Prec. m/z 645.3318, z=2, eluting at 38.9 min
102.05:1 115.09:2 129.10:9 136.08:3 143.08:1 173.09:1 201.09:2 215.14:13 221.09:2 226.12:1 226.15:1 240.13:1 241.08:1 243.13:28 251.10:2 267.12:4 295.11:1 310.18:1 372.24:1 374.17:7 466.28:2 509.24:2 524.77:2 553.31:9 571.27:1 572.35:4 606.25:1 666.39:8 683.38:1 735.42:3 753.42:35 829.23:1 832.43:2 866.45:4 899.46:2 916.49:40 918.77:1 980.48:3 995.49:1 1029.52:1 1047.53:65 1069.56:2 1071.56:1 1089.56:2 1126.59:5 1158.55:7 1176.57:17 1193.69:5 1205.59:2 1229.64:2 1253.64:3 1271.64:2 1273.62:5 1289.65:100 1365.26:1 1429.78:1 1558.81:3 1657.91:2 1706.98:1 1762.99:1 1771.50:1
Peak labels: 102.05 immonium E, 136.08 immonium Y, 215.14 a2, 243.13 b2, 251.10 internal YS, 267.12 internal MY-CO, 295.11 internal MY, 310.18 y2, 372.24 internal SRK, 374.17 b3, 466.28 y3, 553.31 y4, 606.25 b5-H2O, 666.39 y5, 735.42 y6-H2O, 753.42 y6, 899.46 y7-NH3, 916.49 y7, 980.48 b8, 1029.52 y8-H2O, 1047.53 y8, 1158.55 y9-H2O, 1176.57 y9, 1289.65 precursor
Candidate peptides: {"LEMYSISRKY": "secure, 99%"}
Mods: none; Calculated monoisotopic mass: 1288.6486 Da; Share of listed intensity explained: 81%; Backbone bonds with an ion: 8 of 9; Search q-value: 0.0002; Protein match: Small integral membrane protein 19 (SMIM19, Q96E16); Protein positions: 81-90; Species: Homo sapiens; Measured neutral mass: 1288.649 Da

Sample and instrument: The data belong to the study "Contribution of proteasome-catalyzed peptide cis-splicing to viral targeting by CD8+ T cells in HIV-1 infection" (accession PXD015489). Biological source: Homo sapiens. Recorded for this sample: strain: C8166; material: T cell line cells; treatment: uninfected; extract: HLA class I-bound peptides (W6/32 immunoprecipitation). Sample preparation did not include digestion with a protease. The spectra were recorded on Orbitrap Fusion Lumos.